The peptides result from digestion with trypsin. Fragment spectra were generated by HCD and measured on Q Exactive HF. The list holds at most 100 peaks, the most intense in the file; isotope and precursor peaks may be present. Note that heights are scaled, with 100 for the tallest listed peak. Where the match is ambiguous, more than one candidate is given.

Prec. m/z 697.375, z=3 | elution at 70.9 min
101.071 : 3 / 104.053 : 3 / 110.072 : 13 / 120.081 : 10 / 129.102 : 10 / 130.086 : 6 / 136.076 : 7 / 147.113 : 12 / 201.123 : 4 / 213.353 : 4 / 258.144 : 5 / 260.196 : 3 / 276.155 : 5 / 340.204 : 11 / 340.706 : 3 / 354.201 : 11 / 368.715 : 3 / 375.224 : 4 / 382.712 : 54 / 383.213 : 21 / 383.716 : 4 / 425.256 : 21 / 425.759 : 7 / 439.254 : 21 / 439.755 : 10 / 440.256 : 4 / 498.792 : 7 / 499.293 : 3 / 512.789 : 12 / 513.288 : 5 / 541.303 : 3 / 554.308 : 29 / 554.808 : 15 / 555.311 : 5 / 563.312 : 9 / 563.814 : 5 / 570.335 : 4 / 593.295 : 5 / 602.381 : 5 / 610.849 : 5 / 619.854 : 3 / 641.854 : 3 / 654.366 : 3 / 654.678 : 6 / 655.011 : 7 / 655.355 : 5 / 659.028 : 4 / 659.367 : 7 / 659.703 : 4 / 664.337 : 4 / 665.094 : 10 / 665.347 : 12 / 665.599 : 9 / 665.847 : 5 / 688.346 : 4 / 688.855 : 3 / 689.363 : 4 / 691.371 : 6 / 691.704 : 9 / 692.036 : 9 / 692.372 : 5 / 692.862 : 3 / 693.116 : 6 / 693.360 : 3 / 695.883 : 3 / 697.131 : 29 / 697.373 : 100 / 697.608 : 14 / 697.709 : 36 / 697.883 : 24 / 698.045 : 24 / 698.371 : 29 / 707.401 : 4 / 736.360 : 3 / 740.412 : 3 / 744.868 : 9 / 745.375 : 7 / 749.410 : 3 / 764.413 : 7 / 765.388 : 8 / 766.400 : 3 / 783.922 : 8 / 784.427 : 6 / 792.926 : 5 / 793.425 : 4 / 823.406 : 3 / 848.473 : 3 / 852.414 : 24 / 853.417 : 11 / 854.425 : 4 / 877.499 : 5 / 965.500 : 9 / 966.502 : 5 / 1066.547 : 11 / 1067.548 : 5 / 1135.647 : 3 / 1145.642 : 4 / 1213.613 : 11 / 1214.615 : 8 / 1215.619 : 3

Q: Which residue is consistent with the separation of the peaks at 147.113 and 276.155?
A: The spacing comes out at 129.042. That corresponds to glutamate (E), residue mass 129.043.

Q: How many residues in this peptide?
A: The peptide is 19 residues long.

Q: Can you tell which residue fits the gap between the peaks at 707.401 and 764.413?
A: Spacing 57.012 -> glycine (G), residue mass 57.021.

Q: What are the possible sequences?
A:
  VRVNTHGIFTISTASMVEK (prob. 0.99)

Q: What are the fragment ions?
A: 104.053 -> immonium M, 110.072 -> immonium H, 120.081 -> b2-NH3++, 129.102 -> y1-H2O, 130.086 -> y1-NH3, 147.113 -> y1, 201.123 -> int. IS, 258.144 -> y2-H2O, 276.155 -> y2, 354.201 -> b6++, 375.224 -> y3, 382.712 -> b7++, 383.213 -> b7++ iso1, 383.716 -> b7++ iso2, 439.254 -> b8++, 439.755 -> b8++ iso1, 440.256 -> b8++ iso2, 512.789 -> b9++, 513.288 -> b9++ iso1, 554.308 -> b10-H2O++, 554.808 -> b10-H2O++ iso1, 555.311 -> b10-H2O++ iso2, 563.312 -> b10++, 563.814 -> b10++ iso1, 570.335 -> b5, 593.295 -> y5, 610.849 -> b11-H2O++, 619.854 -> b11++, 654.366 -> b12-H2O++, 664.337 -> y6, 691.371 -> parent-H2O+++, 691.704 -> parent-NH3+++, 692.036 -> parent-NH3+++ iso1, 692.372 -> parent-NH3+++ iso2, 697.373 -> parent+++, 697.709 -> parent+++ iso1, 698.045 -> parent+++ iso2, 707.401 -> b6, 740.412 -> b14-H2O++, 749.410 -> b14++, 764.413 -> b7, 765.388 -> y7, 783.922 -> b15-H2O++, 784.427 -> b15-H2O++ iso1, 792.926 -> b15++, 793.425 -> b15++ iso1, 852.414 -> y8, 853.417 -> y8 iso1, 854.425 -> y8 iso2, 877.499 -> b8, 965.500 -> y9, 966.502 -> y9 iso1, 1066.547 -> y10, 1067.548 -> y10 iso1, 1213.613 -> y11, 1214.615 -> y11 iso1, 1215.619 -> y11 iso2